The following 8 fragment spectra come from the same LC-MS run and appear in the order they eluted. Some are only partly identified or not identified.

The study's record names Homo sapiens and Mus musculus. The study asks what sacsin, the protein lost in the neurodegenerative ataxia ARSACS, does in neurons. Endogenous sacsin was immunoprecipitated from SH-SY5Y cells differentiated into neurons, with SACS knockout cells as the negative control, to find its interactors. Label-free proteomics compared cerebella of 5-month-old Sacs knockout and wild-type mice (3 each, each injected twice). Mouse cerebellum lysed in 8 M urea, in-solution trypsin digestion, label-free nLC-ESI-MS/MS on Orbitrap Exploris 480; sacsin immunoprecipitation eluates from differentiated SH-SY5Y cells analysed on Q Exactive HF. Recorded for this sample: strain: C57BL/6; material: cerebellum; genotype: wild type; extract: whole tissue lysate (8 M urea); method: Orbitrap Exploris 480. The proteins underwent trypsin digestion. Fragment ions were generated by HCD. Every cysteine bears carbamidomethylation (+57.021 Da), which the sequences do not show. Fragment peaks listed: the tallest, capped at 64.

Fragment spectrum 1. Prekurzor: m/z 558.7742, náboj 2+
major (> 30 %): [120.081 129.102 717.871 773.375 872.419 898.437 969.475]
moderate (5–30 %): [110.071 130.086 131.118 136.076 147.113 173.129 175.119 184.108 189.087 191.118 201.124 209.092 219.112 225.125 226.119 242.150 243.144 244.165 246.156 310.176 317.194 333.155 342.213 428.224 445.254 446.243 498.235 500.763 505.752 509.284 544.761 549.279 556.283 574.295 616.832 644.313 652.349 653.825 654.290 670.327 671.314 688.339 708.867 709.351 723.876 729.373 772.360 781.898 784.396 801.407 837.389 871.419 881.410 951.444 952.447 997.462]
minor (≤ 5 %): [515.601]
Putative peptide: FANLN[Ammonia-loss]EQAAR, very low, 25%; alternatively FAN[Ammonia-loss]LNEQAAR, very low, 20%
Assigned peaks for the first candidate:
120.081 → immonium F
898.437 → y8
969.475 → y9
191.118 → a2
574.295 → y5
175.119 → y1
445.254 → y4
219.112 → b2
317.194 → y3
671.314 → y6
556.283 → y5-H2O
654.290 → b6-H2O
881.410 → y8-NH3
246.156 → y2
784.396 → y7
333.155 → b3
952.447 → y9-NH3
428.224 → b4-H2O
446.243 → b4

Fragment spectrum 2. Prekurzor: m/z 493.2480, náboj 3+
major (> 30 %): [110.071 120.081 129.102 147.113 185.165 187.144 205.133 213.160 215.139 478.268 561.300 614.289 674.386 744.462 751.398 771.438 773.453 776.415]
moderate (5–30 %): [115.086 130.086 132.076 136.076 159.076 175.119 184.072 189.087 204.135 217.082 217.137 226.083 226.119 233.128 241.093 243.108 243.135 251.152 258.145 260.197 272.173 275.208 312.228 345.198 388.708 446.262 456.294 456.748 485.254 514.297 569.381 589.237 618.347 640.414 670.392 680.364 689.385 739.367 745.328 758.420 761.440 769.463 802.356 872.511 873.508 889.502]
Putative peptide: NQW[Dioxidation]QLSADDLKK, low, 40%
Assigned peaks:
129.102 → y1-H2O
147.113 → y1
776.415 → y7
130.086 → y1-NH3
689.385 → y6
889.502 → y8
618.347 → y5
589.237 → b4
388.708 → y7++
345.198 → y6++
739.367 → precursor++
226.083 → b2-NH3
275.208 → y2
243.108 → b2

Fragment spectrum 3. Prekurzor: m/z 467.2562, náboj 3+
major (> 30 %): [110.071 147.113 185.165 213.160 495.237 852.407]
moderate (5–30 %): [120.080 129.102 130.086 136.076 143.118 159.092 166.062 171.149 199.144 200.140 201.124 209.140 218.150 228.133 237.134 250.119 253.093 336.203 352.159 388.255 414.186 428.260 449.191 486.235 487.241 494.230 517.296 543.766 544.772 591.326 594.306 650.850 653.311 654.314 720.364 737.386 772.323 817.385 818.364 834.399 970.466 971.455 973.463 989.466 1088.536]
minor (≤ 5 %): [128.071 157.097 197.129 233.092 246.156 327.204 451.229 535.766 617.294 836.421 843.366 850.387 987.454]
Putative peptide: none found

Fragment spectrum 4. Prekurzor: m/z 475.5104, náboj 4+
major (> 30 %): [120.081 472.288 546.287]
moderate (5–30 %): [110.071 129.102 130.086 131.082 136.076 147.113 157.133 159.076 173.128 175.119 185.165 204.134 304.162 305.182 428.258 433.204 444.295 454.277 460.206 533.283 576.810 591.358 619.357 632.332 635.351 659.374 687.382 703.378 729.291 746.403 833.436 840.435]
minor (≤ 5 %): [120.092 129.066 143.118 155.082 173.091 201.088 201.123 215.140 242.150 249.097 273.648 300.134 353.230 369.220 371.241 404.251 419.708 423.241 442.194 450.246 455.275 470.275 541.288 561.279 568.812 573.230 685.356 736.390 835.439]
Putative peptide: RLTTFQALQHPW[Oxidation]VTGK, low, 55%; alternatively RLTTFQALQHP[Oxidation]WVTGK, very low, 15%
Assigned peaks for the first candidate:
120.081 → immonium F
472.288 → b4
110.071 → immonium H
129.102 → y1-H2O
703.378 → y6
619.357 → b5
147.113 → y1
204.134 → y2
305.182 → y3
632.332 → y11-NH3++
454.277 → b4-H2O
173.128 → int. VT-CO
130.086 → y1-NH3
576.810 → y10++
131.082 → int. TG-CO
591.358 → a5
159.076 → int. TG
840.435 → y7
444.295 → a4
404.251 → y4
300.134 → int. PW[Oxidation]
201.123 → int. VT
450.246 → int. ALQH
541.288 → y9++
371.241 → b3
353.230 → b3-H2O
215.140 → int. LT
242.150 → int. LQ

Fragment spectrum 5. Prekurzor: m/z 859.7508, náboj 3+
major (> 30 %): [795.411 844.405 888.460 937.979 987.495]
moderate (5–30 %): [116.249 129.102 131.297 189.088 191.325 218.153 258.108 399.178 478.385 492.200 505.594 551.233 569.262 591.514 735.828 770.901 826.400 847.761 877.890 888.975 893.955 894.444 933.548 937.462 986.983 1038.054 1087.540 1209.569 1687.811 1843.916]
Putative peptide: TSSESIVSVPASSTSGS[Phospho]PSRVIYAK, low, 50%; alternatively TSSESIVSVPASSTS[Phospho]GSPSRVIYAK, very low, 10%; alternatively TSSESIVSVPASS[Phospho]TSGSPSRVIYAK, very low, 10%; alternatively TSSESIVSVPAS[Phospho]STSGSPSRVIYAK, very low, 10%
Assigned peaks for the first candidate:
844.405 → y16++
795.411 → y16-H3PO4++
987.495 → b10
888.460 → y18-H3PO4++
893.955 → y17++
986.983 → y19++
933.548 → y8
189.088 → b2
1687.811 → y16
937.462 → y18++
1038.054 → y21-H3PO4++
129.102 → y1-H2O
258.108 → b3-H2O
218.153 → y2
492.200 → b5

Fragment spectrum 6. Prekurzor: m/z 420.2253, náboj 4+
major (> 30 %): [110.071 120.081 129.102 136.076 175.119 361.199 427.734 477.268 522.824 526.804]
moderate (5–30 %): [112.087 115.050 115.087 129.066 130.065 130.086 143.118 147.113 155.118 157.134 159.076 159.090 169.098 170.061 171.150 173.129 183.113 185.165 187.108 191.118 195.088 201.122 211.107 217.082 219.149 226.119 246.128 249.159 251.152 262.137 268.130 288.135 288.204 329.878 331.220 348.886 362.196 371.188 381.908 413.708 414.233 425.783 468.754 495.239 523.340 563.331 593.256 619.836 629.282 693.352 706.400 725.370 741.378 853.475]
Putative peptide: D[Dehydrated]LGATWVVLGHSERR, medium, 70%; alternatively DLGAT[Dehydrated]WVVLGHSERR, very low, 15%
Assigned peaks for the first candidate:
477.268 → y8++
427.734 → y7++
526.804 → y9++
110.071 → immonium H
175.119 → y1
371.188 → y6++
183.113 → a2
159.090 → immonium W
619.836 → y10++
268.130 → b3
112.087 → immonium R-NH3
331.220 → y2
725.370 → b7
468.754 → y8-NH3++
211.107 → b2
741.378 → y6

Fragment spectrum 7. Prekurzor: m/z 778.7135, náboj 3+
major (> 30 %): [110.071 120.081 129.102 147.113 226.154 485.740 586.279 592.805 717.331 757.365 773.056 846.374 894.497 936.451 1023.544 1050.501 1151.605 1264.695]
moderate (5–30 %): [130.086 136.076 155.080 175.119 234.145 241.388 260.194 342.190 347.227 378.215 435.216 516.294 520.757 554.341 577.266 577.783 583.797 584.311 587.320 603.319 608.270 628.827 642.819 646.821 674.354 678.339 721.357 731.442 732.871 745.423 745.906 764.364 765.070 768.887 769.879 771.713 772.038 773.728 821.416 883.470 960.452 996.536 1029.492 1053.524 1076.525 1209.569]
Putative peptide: RLT[Formyl]GFHETSNINDFSAGVANR, low, 60%; alternatively [Formyl]-RLTGFHETSNINDFSAGVANR, very low, 20%
Assigned peaks for the first candidate:
936.451 → y9
1050.501 → y10
110.071 → immonium H
757.365 → b13++
120.081 → immonium F
586.279 → b10++
485.740 → b8++
674.354 → y7
516.294 → y5
642.819 → b11++
175.119 → y1
577.266 → b10-H2O++
821.416 → y8
342.190 → y3-H2O
435.216 → b7++
587.320 → y6
603.319 → b5

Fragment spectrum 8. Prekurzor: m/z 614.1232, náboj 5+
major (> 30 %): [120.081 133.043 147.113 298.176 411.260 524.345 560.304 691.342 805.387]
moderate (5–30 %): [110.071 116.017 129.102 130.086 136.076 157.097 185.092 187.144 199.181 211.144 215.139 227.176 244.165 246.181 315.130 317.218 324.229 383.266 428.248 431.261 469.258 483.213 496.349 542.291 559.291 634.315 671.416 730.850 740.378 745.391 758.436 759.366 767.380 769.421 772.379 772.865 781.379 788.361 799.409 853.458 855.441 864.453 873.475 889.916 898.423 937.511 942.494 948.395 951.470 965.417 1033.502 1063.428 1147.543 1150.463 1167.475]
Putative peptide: LLSH[Oxidation]CLLVTLASHHPADFTPAVHASLDK, very low, 35%
Assigned peaks:
120.081 → immonium F
147.113 → y1
133.043 → immonium C(cam)
130.086 → y1-NH3
937.511 → y9
740.378 → b6
129.102 → y1-H2O
469.258 → y9++
199.181 → a2
110.071 → immonium H
634.315 → y18+++
227.176 → b2
853.458 → b7
769.421 → y7